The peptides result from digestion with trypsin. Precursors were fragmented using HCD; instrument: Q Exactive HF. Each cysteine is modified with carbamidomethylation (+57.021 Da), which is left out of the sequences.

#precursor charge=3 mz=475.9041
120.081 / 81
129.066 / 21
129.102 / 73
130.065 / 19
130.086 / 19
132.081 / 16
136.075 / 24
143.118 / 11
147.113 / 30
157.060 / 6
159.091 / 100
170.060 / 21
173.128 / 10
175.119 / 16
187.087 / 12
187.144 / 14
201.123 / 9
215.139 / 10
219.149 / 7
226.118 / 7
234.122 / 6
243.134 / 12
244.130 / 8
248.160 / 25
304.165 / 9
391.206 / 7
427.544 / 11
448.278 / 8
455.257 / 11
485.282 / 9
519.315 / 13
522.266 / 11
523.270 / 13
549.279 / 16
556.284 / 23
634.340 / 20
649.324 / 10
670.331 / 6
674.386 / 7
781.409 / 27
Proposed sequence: GAWSDKFDASLTK
Match probability: 0.99
Matched intensity: 68%
Cleavages seen: 9 of 12
Peak labels: 147.11 = y1, 248.16 = y2, 448.28 = y4, 519.32 = y5, 634.34 = y6, 781.41 = y7, 391.21 = y7++, 455.26 = y8++, 556.28 = y10++, 649.32 = y11++, 129.07 = b2, 129.10 = y1-H2O, 130.09 = y1-NH3, 173.13 = int(SL-CO), 187.14 = int(LT-CO), 201.12 = int(SL), 215.14 = int(LT), 244.13 = int(DK), 120.08 = imm(F), 159.09 = imm(W)